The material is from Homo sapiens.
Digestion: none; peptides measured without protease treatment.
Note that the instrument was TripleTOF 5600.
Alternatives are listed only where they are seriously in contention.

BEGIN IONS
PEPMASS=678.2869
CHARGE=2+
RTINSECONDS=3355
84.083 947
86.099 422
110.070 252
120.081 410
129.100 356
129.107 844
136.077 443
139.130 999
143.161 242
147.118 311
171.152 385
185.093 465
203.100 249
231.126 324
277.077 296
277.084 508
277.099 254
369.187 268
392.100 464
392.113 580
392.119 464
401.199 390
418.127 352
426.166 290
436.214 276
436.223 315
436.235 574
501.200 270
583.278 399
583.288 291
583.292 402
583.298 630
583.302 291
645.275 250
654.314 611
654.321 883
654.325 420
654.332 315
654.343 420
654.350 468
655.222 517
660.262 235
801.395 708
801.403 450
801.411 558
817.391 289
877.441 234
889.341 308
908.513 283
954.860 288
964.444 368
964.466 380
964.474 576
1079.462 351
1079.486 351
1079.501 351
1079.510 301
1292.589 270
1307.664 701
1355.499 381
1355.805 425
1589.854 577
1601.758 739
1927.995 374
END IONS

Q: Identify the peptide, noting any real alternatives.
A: M(ox)EDYFAFRNF
Confidence: almost certain

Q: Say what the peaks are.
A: immonium F at 120.081 | immonium Y at 136.077 | b2 at 277.084 | b3 at 392.113 | y6^2 at 401.199 | y3 at 436.235 | y4 at 583.298 | y5 at 654.332 | y6 at 801.403 | y7 at 964.466 | y8 at 1079.501

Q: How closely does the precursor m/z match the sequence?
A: Theory gives m/z 678.2899; the error is then -4.4 ppm.